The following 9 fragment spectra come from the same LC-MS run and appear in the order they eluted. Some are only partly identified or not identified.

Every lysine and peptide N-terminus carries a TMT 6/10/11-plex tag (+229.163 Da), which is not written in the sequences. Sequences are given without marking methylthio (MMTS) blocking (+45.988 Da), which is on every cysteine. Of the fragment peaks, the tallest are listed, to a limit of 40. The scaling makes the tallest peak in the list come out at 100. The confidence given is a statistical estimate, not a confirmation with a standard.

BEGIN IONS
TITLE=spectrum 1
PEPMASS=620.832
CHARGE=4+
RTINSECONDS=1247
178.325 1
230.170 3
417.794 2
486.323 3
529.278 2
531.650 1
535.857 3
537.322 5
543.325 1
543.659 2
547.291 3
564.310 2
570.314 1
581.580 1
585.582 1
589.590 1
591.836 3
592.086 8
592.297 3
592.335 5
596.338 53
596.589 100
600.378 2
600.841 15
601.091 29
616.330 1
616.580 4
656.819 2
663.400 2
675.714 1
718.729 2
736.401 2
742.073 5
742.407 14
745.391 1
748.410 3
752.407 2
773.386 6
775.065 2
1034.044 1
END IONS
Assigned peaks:
417.794 y3++ +TKK
486.323 y4++ +H
535.857 y5++ +V
600.378 y6++ +E
547.291 b3 +ETS
773.386 b5 +PE
529.278 b7++ +QR
663.400 y8-H3PO4++
592.297 b9-H3PO4++
656.819 b10-H3PO4++
745.391 a5
596.338 p-H3PO4++++
616.330 p-H2O++++
616.580 p-NH3++++
230.170 cleaved tag
596.589 p-H3PO4++++ isotope
Matches:
1) ETSPEQRGS[Phospho]EVHTKK (99%)
Monoisotopic mass: 2479.3041 Da; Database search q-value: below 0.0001; Residues whose order the peaks leave open: E1-S3, P4-E5, Q6-R7, G8-S9, T13-K15

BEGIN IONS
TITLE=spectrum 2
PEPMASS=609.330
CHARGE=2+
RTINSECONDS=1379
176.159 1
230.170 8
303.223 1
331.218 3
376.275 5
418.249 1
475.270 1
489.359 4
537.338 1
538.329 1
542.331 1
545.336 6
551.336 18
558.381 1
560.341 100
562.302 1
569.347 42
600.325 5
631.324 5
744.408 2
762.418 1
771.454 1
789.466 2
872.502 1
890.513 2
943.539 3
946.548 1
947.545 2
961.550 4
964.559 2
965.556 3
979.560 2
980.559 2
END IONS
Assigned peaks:
376.275 y1 +K
489.359 y2 +I
331.218 b1 +T
418.249 b2 +S
475.270 b3 +G
562.302 b4 +S
558.381 y3-H3PO4
789.466 y6-H3PO4
631.324 b5-H3PO4
744.408 b6-H3PO4
303.223 a1
560.341 p-H3PO4++
600.325 p-H2O++
230.170 cleaved tag
Matches:
1) TSGSS[Phospho]IK (98%)
Monoisotopic mass: 1216.6470 Da; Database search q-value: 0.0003; Residues whose order the peaks leave open: none

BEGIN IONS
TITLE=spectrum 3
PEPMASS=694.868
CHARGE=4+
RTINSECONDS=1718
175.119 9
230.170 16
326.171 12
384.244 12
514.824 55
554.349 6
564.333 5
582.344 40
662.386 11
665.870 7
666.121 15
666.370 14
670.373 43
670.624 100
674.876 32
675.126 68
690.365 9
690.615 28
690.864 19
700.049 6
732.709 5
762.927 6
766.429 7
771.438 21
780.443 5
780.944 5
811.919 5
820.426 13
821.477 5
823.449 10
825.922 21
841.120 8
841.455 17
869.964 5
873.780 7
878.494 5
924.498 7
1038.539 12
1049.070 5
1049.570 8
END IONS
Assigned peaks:
175.119 y1 +R
514.824 y8++
820.426 y14++
869.964 y15++ +V
384.244 b2 +PG
582.344 b4 +PT
766.429 b6 +PS
823.449 b7 +G
924.498 b8 +T
1038.539 b9 +N
771.438 y14-H3PO4++
811.919 y14-NH3++
1049.070 y20-H3PO4++
564.333 b4-H2O
825.922 b16-H3PO4++
554.349 a4
670.373 p-H3PO4++++
690.365 p-H2O++++
690.615 p-NH3++++
230.170 cleaved tag
670.624 p-H3PO4++++ isotope
690.864 p-NH3++++ isotope
1049.570 y20-H3PO4++ isotope
Matches:
1) PGPTPSGTNVGSSGRS[Phospho]PSKAVAAR (80%)
2) anything else (20%)

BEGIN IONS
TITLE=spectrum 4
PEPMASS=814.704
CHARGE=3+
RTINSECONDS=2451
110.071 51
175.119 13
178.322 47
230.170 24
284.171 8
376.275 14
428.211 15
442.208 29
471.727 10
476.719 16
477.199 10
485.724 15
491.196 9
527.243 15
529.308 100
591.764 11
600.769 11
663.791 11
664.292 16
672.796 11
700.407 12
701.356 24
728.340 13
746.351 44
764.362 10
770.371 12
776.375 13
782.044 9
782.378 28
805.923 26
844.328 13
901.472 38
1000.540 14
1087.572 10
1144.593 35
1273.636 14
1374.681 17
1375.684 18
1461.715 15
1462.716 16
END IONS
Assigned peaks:
175.119 y1 +R
529.308 y5
701.356 y7 +GD
901.472 y9 +SL
1000.540 y10 +V
1087.572 y11 +S
1144.593 y12 +G
1273.636 y13 +E
1374.681 y14 +T
1461.715 y15 +S
844.328 b6
491.196 b7++ +H
746.351 b6-H3PO4
442.208 b7-H3PO4++
485.724 b8-H3PO4++
600.769 b10-H3PO4++
672.796 b12-H3PO4++
782.044 p-H3PO4+++
110.071 H immonium
230.170 cleaved tag
1375.684 y14 isotope
1462.716 y15 isotope
Matches:
1) S[Phospho]SSGSEHSTEGSVSLGDGPLSR (60%)
2) SS[Phospho]SGSEHSTEGSVSLGDGPLSR (15%)
3) SSS[Phospho]GSEHSTEGSVSLGDGPLSR (10%)
4) SSSGS[Phospho]EHSTEGSVSLGDGPLSR (10%)

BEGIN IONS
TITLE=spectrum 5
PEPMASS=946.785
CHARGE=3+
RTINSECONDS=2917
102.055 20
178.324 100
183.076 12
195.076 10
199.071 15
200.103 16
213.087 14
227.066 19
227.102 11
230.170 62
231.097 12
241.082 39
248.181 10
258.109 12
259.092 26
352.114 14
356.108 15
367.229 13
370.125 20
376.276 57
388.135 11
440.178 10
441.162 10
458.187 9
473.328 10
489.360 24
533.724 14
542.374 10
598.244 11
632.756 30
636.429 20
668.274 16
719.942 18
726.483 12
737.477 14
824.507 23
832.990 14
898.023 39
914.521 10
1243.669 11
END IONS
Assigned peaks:
376.276 y1 +K
489.360 y2 +I
636.429 y3 +F
737.477 y4 +T
824.507 y5 +S
1243.669 y10
367.229 b1 +H
533.724 b7++
598.244 b8++ +E
632.756 b9-H2O++
668.274 b10-H2O++
102.055 E immonium
230.170 cleaved tag
Matches:
1) HSSQTS[Phospho]EESAIETGSSSSTFIK (25%)
2) HSS[Phospho]QTSEESAIETGSSSSTFIK (25%)
3) HSSQT[Phospho]SEESAIETGSSSSTFIK (20%)
4) HS[Phospho]SQTSEESAIETGSSSSTFIK (20%)

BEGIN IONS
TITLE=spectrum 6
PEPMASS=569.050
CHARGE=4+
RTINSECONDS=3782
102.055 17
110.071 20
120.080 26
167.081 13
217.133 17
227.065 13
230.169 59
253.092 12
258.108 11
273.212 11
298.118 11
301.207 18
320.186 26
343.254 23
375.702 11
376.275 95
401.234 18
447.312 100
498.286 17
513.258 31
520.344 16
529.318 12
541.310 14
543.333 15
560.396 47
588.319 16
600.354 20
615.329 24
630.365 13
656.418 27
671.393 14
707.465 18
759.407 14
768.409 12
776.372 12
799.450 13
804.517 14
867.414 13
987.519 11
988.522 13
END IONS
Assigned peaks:
376.275 y1 +K
447.312 y2 +A
560.396 y3 +L
707.465 y4 +F
804.517 y5 +P
588.319 b4-H3PO4
102.055 E immonium
120.080 F immonium
230.169 cleaved tag
Matches:
1) TTSS[Phospho]PTQELQSPFLAK (45%)
2) TTS[Phospho]SPTQELQSPFLAK (15%)
3) TTSSPTQELQS[Phospho]PFLAK (10%)
4) TT[Phospho]SSPTQELQSPFLAK (10%)
5) anything else (20%)

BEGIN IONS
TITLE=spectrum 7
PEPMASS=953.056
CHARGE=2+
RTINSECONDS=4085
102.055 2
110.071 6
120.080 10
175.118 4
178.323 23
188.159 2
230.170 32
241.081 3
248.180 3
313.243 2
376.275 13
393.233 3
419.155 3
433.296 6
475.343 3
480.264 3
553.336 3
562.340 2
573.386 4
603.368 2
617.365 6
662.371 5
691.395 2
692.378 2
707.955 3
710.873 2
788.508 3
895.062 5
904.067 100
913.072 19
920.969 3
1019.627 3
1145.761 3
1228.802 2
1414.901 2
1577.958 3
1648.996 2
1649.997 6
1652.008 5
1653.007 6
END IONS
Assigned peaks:
376.275 y1 +K
433.296 y2 +G
562.340 y3 +E
788.508 y5 +LI
1145.761 y6 +K
573.386 y6++
393.233 b1 +Y
480.264 b2 +S
1228.802 y7-H3PO4
1414.901 y9-H3PO4
707.955 y9-H3PO4++
662.371 b4-H3PO4
1019.627 b5-H3PO4
904.067 p-H3PO4++
102.055 E immonium
230.170 cleaved tag
Matches:
1) YSVT[Phospho]KLIEGK (99%)
Monoisotopic mass: 1904.0993 Da; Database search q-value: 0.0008; Residues whose order the peaks leave open: V3-T4

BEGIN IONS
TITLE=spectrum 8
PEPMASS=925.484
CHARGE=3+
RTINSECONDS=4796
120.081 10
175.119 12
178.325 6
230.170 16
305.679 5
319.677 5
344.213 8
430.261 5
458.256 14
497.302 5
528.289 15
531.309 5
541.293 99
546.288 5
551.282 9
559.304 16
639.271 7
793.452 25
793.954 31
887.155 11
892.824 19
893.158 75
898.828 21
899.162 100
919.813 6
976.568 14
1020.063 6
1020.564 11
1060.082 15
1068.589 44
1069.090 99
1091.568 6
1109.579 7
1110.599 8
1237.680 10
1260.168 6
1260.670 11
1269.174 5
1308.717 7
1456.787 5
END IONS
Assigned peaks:
175.119 y1 +R
528.289 y5
497.302 y9++
793.452 y15++
1020.063 y20++
1068.589 y21++ +P
344.213 b2 +GG
458.256 b3 +N
639.271 b4 +T[Phospho]
976.568 y9-NH3
1237.680 y12-NH3
1308.717 y13-NH3
1060.082 y21-NH3++
541.293 b4-H3PO4
1091.568 b10-H3PO4
430.261 a3
892.824 p-H3PO4+++
919.813 p-NH3+++
551.282 int. PPALGD
120.081 F immonium
230.170 cleaved tag
793.954 y15++ isotope
1020.564 y20++ isotope
1069.090 y21++ isotope
Matches:
1) GGNT[Phospho]PPALGDLFAGGFPVLRPAGQR (90%)
Monoisotopic mass: 2773.4268 Da; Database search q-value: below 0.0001; Residues whose order the peaks leave open: G1-G2, P6-D10, L11-F16, P17-R20, P21-Q24

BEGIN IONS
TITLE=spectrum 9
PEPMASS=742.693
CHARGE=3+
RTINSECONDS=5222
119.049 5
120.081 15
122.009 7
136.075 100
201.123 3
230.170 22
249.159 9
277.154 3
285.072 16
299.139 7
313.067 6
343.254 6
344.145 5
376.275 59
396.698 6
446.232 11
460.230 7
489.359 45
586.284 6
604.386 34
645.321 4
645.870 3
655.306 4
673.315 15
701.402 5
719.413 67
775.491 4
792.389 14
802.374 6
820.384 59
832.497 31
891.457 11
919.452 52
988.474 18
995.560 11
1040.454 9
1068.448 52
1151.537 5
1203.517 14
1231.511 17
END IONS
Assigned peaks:
376.275 y1 +K
489.359 y2 +L
604.386 y3 +D
719.413 y4 +D
832.497 y5 +L
995.560 y6 +Y
343.254 b1 +L
586.284 b2 +Y[Phospho]
673.315 b3 +S
820.384 b4 +F
919.452 b5 +V
1068.448 b6 +C
1231.511 b7 +Y
701.402 y4-H2O
655.306 b3-H2O
802.374 b4-H2O
645.321 a3
792.389 a4
891.457 a5
1040.454 a6
1203.517 a7
249.159 int. YL-CO
277.154 int. YL
285.072 int. CY-CO
313.067 int. CY
344.145 int. LDD
120.081 F immonium
136.075 Y immonium
230.170 cleaved tag
Matches:
1) LY[Phospho]SFVCYYLDDLK (99%)
Monoisotopic mass: 2225.0595 Da; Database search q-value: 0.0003; Residues whose order the peaks leave open: none

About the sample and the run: The specimen is from Mus musculus. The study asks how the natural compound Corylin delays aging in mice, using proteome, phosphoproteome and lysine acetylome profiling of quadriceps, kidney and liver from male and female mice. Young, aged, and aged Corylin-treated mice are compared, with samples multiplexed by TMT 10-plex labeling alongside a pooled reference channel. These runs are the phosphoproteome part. Experimental condition: strain: C57BL/6J; material: quadriceps muscle; extract: TiO2 phosphopeptide enrichment (acetyl-lysine flow-through); sex: female; mixed groups: young, aged, aged + Corylin, pooled reference. The sample was digested using trypsin. Instrument | Orbitrap Fusion Lumos.